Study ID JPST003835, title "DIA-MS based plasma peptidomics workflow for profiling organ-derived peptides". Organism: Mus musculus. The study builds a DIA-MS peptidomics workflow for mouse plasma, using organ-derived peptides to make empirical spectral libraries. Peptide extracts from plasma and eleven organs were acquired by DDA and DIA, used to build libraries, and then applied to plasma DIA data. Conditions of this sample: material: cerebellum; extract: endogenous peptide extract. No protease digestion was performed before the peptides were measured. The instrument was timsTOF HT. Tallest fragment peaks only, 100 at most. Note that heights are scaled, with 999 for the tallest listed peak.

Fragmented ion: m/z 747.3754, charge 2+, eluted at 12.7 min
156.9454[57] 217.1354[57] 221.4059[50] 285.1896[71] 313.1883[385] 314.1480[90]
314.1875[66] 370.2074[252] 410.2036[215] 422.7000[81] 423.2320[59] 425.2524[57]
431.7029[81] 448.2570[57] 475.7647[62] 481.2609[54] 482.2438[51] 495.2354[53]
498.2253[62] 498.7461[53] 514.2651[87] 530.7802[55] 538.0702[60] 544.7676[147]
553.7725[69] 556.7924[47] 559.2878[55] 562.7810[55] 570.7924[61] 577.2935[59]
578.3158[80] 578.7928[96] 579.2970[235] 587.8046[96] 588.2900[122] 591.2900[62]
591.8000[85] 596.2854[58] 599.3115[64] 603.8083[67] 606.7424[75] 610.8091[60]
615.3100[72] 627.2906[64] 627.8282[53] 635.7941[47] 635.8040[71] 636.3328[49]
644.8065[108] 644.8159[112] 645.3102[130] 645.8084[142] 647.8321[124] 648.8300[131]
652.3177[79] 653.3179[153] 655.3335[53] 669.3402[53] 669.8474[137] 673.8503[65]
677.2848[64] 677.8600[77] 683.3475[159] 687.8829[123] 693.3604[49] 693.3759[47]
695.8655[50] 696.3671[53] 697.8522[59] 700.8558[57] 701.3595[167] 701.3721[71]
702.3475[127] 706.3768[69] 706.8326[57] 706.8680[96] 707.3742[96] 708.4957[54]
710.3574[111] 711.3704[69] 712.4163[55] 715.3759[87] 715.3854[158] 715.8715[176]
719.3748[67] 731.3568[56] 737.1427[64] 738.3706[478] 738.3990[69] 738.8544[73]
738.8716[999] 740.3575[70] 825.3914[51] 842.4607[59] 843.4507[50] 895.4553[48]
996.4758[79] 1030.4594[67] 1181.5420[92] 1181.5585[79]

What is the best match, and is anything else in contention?
QALGGATKDM[Oxidation]GKMLG
Assignment confidence: good, 95%
Competing matches: none

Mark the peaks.
285.1896 a3
313.1883 b3
370.2074 b4
410.2036 b5-NH3
448.2570 y4
495.2354 b10^2
498.7461 y9^2
530.7802 y11-CH4SO^2
553.7725 y11-H2O^2
559.2878 y12-CH4SO^2
562.7810 y11^2
578.7928 b12-H2O^2
587.8046 b12^2
591.2900 y12^2
599.3115 b7
644.8065 b13-NH3^2
645.3102 b13-NH3^2 iso1
645.8084 b13-NH3^2 iso2
647.8321 y13^2
652.3177 y6
653.3179 b13^2
683.3475 y14^2
700.8558 b14-H2O^2
701.3595 b14-NH3^2
715.3759 parent-CH4SO^2
738.3706 parent-H2O^2
738.8544 parent-NH3^2
895.4553 y8
996.4758 y9
1181.5585 y12

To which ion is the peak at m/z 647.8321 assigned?
At m/z 647.8321 the ion is y13^2, which denotes the last 13 residues (LGGATKDMGKMLG), charge 2+.